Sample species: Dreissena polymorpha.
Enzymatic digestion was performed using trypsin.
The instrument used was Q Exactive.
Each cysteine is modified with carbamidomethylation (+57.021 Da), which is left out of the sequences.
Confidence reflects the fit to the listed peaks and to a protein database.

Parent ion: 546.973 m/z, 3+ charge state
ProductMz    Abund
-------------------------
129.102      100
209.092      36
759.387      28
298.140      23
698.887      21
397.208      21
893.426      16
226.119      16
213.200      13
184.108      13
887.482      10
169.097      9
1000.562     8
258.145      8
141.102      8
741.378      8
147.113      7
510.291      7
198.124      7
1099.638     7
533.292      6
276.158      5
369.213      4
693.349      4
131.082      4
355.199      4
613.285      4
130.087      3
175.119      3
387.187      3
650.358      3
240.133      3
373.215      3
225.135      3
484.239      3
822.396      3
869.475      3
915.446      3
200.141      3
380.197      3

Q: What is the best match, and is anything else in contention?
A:
* NKPAEVIKPEKEEK - 0.99

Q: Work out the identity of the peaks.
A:
- y1-18, 129.102
- y1-17, 130.087
- y1, 147.113
- b2-18, 225.135
- b2-17, 226.119
- y2-18, 258.145
- y2, 276.158
- PAE internal, 298.140
- KPE internal, 355.199
- y6(2+), 380.197
- y3-18, 387.187
- PAEV internal, 397.208
- PEKE internal, 484.239
- PAEVI internal, 510.291
- y4, 533.292
- PEKEE internal, 613.285
- y11(2+), 650.358
- y12(2+), 698.887
- y6-18, 741.378
- y6, 759.387
- y7-18, 869.475
- y7, 887.482
- y8, 1000.562
- y9, 1099.638